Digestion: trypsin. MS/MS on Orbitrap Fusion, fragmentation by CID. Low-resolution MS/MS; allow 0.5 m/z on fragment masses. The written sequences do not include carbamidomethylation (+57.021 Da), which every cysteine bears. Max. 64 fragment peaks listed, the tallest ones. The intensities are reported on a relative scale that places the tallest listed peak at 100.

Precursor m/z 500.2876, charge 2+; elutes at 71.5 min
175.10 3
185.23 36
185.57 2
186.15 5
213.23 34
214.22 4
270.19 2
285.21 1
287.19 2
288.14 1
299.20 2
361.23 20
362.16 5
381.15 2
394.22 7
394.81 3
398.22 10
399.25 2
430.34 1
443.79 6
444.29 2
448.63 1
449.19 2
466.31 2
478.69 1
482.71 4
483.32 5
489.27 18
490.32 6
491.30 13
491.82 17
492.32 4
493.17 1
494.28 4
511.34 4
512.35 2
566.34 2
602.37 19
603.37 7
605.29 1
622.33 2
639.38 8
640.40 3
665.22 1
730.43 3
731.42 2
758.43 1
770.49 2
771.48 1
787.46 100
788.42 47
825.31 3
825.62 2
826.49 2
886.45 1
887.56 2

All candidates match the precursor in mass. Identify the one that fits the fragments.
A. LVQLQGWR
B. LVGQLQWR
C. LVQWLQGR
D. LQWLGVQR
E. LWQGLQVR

B fits best. b and y ions that find a matching peak: 9 for A, 15 for B, 8 for C, 5 for D and 4 for E.

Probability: 99%
Peak assignments: 175.10 y1, 185.23 a2, 213.23 b2, 270.19 b3, 361.23 y2, 362.16 y2 M+1, 381.15 b4-NH3, 394.22 y6(2+), 398.22 b4, 399.25 b4 M+1, 443.79 y7(2+), 483.32 a5, 489.27 y3, 490.32 y3 M+1, 491.30 prec-H2O(2+), 494.28 b5-NH3, 511.34 b5, 512.35 b5 M+1, 602.37 y4, 603.37 y4 M+1, 639.38 b6, 640.40 b6 M+1, 730.43 y5, 787.46 y6, 788.42 y6 M+1